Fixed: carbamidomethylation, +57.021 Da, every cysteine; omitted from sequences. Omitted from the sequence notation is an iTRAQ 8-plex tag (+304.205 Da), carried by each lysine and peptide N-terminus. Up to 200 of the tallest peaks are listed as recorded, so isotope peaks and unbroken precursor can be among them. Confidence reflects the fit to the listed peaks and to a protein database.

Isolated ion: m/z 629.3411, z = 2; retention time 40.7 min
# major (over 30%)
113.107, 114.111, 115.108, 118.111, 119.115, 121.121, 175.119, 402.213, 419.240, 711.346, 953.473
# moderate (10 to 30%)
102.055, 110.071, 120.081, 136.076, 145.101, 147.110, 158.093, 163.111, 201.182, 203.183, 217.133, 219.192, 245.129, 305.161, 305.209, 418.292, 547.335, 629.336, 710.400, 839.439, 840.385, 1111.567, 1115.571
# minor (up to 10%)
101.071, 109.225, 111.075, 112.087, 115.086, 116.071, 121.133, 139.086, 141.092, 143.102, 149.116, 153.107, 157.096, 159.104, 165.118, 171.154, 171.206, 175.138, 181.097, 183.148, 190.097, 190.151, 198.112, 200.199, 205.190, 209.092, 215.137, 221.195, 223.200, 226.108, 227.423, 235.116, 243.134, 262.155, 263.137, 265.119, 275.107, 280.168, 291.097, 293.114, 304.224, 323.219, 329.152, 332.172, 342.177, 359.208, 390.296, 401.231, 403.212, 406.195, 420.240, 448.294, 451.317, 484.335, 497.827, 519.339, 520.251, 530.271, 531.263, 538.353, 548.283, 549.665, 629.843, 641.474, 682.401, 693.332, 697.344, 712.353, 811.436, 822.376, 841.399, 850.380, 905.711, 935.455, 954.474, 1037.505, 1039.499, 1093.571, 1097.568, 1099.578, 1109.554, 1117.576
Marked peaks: 102.055 is E immonium | 112.087 is R-NH3 immonium | 113.107 is reporter | 114.111 is reporter | 115.108 is reporter | 118.111 is reporter | 119.115 is reporter | 121.121 is reporter | 136.076 is Y immonium | 158.093 is y1-NH3 | 175.119 is y1 | 217.133 is internal PF-CO | 245.129 is internal PF | 265.119 is internal EY-CO | 293.114 is internal EY | 305.161 is y2-NH3 | 390.296 is a1 | 401.231 is y3-H2O | 402.213 is y3-NH3 | 418.292 is b1 | 419.240 is y3 | 420.240 is y3+i | 519.339 is a2 | 530.271 is y4-H2O | 531.263 is y4-NH3 | 547.335 is b2 | 548.283 is y4 | 629.336 is precursor^2 | 629.843 is precursor^2+i | 682.401 is a3 | 693.332 is y5-H2O | 710.400 is b3 | 711.346 is y5 | 712.353 is y5+i | 822.376 is y6-H2O | 839.439 is b4 | 840.385 is y6
Peptide call: IEYEPFR, strong
Elemental formula: C52[13C]7H88N13[15N]O16
Precursor error: -2.5 ppm
Bonds covered: 5 of 6
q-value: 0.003
Residues the ladder does not order: P5-F6

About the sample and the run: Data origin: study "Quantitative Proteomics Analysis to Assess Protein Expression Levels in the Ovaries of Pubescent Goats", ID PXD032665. Species sampled: Capra hircus. Recorded for this sample: strain: Anhui white goat; material: ovary; itraq mix: prepubertal and pubertal ovaries. Digestion enzyme: trypsin. Data acquired on Q Exactive HF.